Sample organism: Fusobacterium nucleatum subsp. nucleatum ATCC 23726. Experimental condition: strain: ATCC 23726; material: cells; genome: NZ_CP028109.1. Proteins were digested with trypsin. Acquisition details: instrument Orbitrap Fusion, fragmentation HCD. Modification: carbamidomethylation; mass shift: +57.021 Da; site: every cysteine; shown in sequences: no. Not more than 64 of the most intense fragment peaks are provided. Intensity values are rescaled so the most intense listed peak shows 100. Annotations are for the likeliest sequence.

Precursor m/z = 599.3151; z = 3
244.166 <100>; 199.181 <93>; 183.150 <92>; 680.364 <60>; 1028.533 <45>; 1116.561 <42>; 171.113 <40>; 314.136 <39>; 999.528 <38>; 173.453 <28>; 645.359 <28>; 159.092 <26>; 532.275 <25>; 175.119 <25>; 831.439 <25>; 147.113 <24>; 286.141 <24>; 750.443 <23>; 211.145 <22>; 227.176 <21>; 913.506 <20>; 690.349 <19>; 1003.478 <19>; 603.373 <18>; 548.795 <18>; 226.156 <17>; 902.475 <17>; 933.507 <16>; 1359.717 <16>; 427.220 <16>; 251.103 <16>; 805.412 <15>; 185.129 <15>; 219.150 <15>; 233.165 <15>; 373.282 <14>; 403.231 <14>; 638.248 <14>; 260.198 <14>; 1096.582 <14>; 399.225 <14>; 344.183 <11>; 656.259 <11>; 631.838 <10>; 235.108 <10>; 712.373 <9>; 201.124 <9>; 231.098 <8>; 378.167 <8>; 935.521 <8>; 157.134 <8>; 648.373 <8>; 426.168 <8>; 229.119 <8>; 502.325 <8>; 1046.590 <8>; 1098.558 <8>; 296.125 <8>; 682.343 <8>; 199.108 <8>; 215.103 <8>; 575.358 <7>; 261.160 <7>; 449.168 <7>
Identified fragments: 175.119 (y1), 403.231 (y3), 532.275 (y4), 645.359 (y5), 831.439 (y6), 902.475 (y7), 999.528 (y8), 1096.582 (y9), 548.795 (y9++), 185.129 (b2), 682.343 (b7-H2O), 157.134 (a2), 159.092 (imm. W)
Candidate peptides:
1. LAVEDATPPAWLELDR (almost certain)
PTMs: none
Elemental formula: C81H126N20O26
Theoretical neutral mass: 1794.9152 Da
Mass error: +4.6 ppm
Matched intensity: 19%
Taxon: Fusobacterium nucleatum
Neutral mass: 1794.923 Da
Apparently also in the isolation window: AVDYFTELLK, charge 2, m/z 599.82; its peaks: 147.113 (y1), 171.113 (b2), 260.198 (y2), 286.141 (b3), 373.282 (y3), 502.325 (y4), 603.373 (y5), 750.443 (y6), 913.506 (y7), 1028.533 (y8)